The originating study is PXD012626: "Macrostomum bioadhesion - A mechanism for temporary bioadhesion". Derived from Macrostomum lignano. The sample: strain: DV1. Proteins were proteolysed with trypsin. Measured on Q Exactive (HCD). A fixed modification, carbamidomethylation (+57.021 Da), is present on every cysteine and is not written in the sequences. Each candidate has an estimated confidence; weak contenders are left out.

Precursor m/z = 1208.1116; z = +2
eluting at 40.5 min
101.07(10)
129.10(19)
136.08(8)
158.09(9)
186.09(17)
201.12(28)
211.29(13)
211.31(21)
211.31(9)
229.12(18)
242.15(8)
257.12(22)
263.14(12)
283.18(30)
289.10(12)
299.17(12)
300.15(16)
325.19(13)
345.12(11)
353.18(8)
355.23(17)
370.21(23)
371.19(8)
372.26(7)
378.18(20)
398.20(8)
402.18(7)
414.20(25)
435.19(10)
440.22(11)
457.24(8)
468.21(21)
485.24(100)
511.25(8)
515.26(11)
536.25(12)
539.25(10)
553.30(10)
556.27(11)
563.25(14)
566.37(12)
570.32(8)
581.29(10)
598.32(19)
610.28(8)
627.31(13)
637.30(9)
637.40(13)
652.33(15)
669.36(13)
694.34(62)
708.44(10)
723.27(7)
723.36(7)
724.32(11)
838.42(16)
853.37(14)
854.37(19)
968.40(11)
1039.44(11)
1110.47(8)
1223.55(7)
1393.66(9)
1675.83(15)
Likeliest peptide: DIANAIAAPGKGILAADESTGTCAK
Estimated probability: 0.99
Mods: only the fixed ones; Chemical formula: C101H171N29O37S; Precursor mass error: -1.0 ppm; Matched intensity: 62%; Cleavages seen: 17 of 24; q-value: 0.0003; Taxon: Macrostomum lignano; Observed mass: 2414.209 Da; Residues whose order the peaks leave open: D1-I2, P9-K11, G12-I13, G21-T22, C23-K25
Fragment ions: 485.24 (b5), 283.18 (int(PGK)), 201.12 (a2), 414.20 (b4), 370.21 (int(IANA)), 257.12 (int(ANA)), 468.21 (b5-NH3), 378.18 (y3), 598.32 (b6), 129.10 (y1-H2O), 229.12 (b2), 186.09 (int(AN)), 355.23 (int(GILA)), 300.15 (b3), 838.42 (y17^2+), 652.33 (b7-NH3), 1675.83 (y17), 853.37 (y8), 669.36 (b7), 299.17 (int(IAN)), 536.25 (y5), 566.37 (int(PGKGIL)), 1039.44 (y10), 724.32 (y7), 968.40 (y9), 581.29 (b6-NH3), 1393.66 (y14), 637.30 (y6), 158.09 (int(AN-CO)), 1110.47 (y11), 457.24 (a5), 371.19 (int(LAAD)), 570.32 (a6), 1223.55 (y12), 723.36 (b8-NH3)